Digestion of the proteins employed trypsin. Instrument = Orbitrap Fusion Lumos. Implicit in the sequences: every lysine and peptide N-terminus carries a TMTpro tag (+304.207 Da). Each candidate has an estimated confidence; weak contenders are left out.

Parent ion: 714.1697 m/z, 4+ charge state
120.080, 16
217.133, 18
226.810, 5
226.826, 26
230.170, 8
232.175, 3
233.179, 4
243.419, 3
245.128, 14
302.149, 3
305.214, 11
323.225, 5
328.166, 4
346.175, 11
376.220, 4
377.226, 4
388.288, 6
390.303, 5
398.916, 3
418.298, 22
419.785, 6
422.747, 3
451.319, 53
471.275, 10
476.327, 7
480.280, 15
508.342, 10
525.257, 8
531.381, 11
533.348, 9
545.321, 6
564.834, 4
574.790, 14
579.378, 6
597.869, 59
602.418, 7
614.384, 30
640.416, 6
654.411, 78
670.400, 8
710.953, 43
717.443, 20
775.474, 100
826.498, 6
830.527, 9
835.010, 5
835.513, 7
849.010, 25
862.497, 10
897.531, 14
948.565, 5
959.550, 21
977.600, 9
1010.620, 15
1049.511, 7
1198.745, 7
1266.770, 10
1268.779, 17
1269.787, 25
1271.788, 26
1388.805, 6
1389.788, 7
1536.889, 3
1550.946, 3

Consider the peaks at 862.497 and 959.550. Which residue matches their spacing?
Gap of 97.053 observed, consistent with residue mass 97.053 for proline (P).

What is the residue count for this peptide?
16 residues in total.

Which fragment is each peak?
y1+ 451.319, y2+ 614.384, y4+ 862.497, y5+ 959.550, y5++ 480.280, b2++ 419.785, b3++ 476.327, b4++ 533.348, b5++ 597.869, b6++ 654.411, b7++ 710.953, b8++ 775.474, b9++ 849.010, b10++ 897.531, y4-H2O++ 422.747, y5-H2O++ 471.275, internal FP-CO 217.133, internal FP 245.128, internal FPT-H2O 328.166, internal FPT 346.175, immonium F 120.080, tag ion 305.214

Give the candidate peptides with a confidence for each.
TKLNELLEFPTPFTYK
Estimated confidence: secure
Other contenders: none found

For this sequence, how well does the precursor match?
Calculation gives m/z 714.1700, hence an error of -0.4 ppm.

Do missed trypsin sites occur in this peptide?
1 altogether: after K2.

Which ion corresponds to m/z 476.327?
The peak at m/z 476.327 is b3++: the first 3 residues (TKL), charge 2+.